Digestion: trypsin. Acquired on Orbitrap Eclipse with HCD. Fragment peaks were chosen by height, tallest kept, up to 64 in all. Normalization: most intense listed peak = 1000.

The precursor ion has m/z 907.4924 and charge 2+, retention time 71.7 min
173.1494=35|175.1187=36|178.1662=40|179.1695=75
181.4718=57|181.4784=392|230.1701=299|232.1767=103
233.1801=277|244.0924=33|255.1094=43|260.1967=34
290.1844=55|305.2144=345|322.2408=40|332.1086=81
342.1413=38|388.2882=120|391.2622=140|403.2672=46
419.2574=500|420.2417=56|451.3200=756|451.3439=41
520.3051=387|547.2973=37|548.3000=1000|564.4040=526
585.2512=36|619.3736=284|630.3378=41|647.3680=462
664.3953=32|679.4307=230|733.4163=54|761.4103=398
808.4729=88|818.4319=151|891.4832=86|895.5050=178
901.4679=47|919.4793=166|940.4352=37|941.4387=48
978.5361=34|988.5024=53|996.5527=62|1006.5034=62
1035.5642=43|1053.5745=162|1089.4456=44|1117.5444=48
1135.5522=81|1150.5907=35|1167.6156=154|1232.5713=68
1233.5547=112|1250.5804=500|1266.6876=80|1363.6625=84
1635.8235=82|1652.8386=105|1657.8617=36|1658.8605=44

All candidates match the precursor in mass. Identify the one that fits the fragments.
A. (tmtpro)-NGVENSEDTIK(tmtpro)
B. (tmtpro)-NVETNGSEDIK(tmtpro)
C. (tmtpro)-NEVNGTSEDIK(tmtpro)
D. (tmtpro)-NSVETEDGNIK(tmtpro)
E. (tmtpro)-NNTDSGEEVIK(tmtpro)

(tmtpro)-NEVNGTSEDIK(tmtpro), candidate C. The b and y ion matches total 7 for A, 13 for B, 19 for C, 5 for D and 5 for E.

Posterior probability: 0.99
Labelled peaks: y1 = 451.3200; y2 = 564.4040; y3 = 679.4307; y4 = 808.4729; y5 = 895.5050; y6 = 996.5527; y7 = 1053.5745; y8 = 1167.6156; y9 = 1266.6876; b1 = 419.2574; b2 = 548.3000; b3 = 647.3680; b4 = 761.4103; b5 = 818.4319; b6 = 919.4793; b7 = 1006.5034; b8 = 1135.5522; b9 = 1250.5804; b10 = 1363.6625; y6-H2O = 978.5361; y7-H2O = 1035.5642; y8-NH3 = 1150.5907; b3-NH3 = 630.3378; b6-H2O = 901.4679; b7-H2O = 988.5024; b8-H2O = 1117.5444; b9-H2O = 1232.5713; b9-NH3 = 1233.5547; a1 = 391.2622; a2 = 520.3051; a3 = 619.3736; a4 = 733.4163; a6 = 891.4832; SED internal = 332.1086; tag ion = 305.2144